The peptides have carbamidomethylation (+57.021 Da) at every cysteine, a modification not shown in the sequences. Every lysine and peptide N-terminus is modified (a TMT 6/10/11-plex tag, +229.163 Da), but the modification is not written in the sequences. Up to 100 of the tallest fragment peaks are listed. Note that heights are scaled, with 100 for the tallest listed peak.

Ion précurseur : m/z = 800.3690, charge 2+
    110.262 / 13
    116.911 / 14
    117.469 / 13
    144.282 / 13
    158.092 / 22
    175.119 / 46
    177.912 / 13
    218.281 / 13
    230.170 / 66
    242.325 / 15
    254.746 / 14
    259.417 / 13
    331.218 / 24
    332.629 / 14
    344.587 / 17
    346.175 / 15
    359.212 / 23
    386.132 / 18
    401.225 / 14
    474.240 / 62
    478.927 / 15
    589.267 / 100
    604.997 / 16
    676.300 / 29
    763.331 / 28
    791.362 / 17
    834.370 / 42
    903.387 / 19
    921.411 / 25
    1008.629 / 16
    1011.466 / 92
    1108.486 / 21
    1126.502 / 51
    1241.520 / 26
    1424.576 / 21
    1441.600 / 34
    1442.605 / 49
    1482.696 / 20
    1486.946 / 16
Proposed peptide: EDDSSASTSQSTR
Certainty: 99%
Also possible: -
PTMs: only the fixed ones | Formula: C58[13C]4H103N18[15N]O30 | Theoretical neutral mass: 1598.7223 Da | Precursor mass error: +0.7 ppm | Matched intensity: 65% | Bond coverage: 8 of 12 | Precursor neutral mass: 1598.723 Da | Order not fixed by the main ion series: T8-T12
Identified fragments: 589.267 b3; 1011.466 y10; 230.170 intact tag; 474.240 b2; 1126.502 y11; 175.119 y1; 834.370 b6; 676.300 b4; 763.331 b5; 1241.520 y12; 921.411 b7; 331.218 a1; 359.212 b1; 158.092 y1-NH3; 1108.486 y11-H2O; 903.387 b7-H2O; 791.362 p-H2O++; 346.175 y3-NH3

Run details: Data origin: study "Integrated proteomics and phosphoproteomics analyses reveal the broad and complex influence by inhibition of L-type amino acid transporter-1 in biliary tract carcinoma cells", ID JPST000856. Species of origin: Homo sapiens. Conditions of this sample: strain: KKU-100; material: biliary tract cancer cells; extract: whole proteome. Enzyme: trypsin. Acquisition was done on Q Exactive.